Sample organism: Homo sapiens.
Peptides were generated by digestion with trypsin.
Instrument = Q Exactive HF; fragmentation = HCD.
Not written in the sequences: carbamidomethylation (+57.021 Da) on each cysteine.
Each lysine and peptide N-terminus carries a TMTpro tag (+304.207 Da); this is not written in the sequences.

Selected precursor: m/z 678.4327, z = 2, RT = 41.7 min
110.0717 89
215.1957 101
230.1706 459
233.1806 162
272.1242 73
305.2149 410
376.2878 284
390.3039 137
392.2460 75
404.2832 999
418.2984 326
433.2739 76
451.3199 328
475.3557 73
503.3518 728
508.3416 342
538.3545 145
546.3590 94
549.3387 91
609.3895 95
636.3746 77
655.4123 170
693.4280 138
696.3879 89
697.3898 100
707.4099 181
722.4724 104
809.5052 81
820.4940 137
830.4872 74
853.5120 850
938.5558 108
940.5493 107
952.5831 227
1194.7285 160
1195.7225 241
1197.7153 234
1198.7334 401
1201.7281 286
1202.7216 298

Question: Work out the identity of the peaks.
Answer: whole tag = 305.2149, a1 = 376.2878, b1 = 404.2832, y1 = 451.3199, a2 = 475.3557, b2 = 503.3518, y2 = 508.3416, y3 = 655.4123, y5 = 853.5120, y6 = 952.5831

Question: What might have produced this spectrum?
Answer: VVPTFGK (confidence 0.98)

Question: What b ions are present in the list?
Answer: b1 and b2.

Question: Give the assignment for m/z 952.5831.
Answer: At m/z 952.5831: y6, corresponding to the last 6 residues (VPTFGK), charge 1+.

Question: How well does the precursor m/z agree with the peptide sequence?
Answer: The calculated m/z comes out at 678.4308, for an error of +2.9 ppm.

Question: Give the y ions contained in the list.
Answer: y1, y2, y3, y5 and y6.